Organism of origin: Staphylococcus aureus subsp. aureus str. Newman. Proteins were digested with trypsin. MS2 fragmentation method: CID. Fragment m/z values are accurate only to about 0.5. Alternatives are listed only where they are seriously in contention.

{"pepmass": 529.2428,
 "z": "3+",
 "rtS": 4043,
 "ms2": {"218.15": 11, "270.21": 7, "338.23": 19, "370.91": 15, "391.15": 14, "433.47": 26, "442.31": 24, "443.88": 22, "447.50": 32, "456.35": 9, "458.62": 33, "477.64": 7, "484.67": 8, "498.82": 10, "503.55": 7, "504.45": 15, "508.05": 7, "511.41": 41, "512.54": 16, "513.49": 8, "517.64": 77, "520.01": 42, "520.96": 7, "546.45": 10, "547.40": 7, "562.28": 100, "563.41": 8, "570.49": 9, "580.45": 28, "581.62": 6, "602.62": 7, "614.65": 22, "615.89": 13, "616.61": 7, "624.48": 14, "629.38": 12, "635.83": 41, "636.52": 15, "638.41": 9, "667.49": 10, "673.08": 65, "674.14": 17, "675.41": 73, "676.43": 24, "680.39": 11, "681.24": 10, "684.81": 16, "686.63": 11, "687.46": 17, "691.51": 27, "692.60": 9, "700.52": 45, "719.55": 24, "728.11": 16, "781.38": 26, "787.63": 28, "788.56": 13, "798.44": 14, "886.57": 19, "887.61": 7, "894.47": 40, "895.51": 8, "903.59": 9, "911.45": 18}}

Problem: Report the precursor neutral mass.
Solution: Neutral mass: 1584.707 Da; formula: (m/z − 1.00728) × 3.

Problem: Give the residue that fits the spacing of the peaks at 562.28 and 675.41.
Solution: It works out to 113.13, which fits leucine or isoleucine (L/I) (residue mass 113.08).

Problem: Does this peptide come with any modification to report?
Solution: No modification to report.

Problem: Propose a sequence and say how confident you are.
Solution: WETHEDILDNDAK (confidence 99%)

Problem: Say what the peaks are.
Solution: y2 (218.15), y5 (562.28), y6 (675.41), y6 2+ (338.23), y8 (903.59), y11 2+ (635.83), y12 2+ (700.52), b6 (798.44), b7 (911.45), b7 2+ (456.35), b9 2+ (570.49), b11 2+ (684.81), y9-H2O 2+ (508.05), y4 or b7-H2O 2+ (447.50), y5 isotope (563.41), y6 isotope (676.43)

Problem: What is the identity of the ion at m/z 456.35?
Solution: The annotation at m/z 456.35 is b7 2+, which stands for the first 7 residues (WETHEDI), charge 2+.

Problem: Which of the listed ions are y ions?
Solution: y2, y5, y6, y8, y11 and y12.

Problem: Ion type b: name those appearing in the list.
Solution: b6, b7, b9 and b11.